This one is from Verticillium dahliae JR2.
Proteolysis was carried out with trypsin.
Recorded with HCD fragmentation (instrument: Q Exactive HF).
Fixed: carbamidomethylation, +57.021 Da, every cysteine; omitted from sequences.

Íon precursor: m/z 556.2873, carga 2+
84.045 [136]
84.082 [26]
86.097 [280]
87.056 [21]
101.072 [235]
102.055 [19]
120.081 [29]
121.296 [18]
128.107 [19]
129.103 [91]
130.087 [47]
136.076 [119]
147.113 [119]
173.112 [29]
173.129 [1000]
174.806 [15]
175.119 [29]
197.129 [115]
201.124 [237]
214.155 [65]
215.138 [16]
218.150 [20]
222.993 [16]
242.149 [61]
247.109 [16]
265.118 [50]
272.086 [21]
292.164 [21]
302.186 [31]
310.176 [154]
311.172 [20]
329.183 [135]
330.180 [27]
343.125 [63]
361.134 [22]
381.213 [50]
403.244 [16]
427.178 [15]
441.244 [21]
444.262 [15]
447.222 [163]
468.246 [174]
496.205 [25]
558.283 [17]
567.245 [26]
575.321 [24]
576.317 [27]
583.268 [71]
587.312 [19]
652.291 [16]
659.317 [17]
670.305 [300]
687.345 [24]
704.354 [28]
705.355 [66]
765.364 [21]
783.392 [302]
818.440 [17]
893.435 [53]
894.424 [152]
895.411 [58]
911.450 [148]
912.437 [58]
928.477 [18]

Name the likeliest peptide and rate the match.
SLQLSDSAYK
Confidence: 0.99

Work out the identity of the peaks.
173.129: a2, 783.392: y7, 670.305: y6, 86.097: imm. L/I, 201.124: b2, 101.072: imm. Q, 468.246: y4, 447.222: y8-H2O^2, 310.176: y2, 894.424: y8-NH3, 911.450: y8, 84.045: imm. Q-NH3, 329.183: b3, 147.113: y1, 136.076: imm. Y, 129.103: y1-H2O, 583.268: y5, 214.155: internal LQ-CO, 242.149: internal LQ, 893.435: y8-H2O, 381.213: y3, 130.087: y1-NH3, 84.082: imm. K-NH3, 361.134: internal SDSA, 292.164: y2-H2O, 311.172: b3-H2O, 652.291: y6-H2O

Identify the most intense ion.
The ion at m/z 173.129 is a2, corresponding to the first 2 residues (SL), charge 1+, minus CO.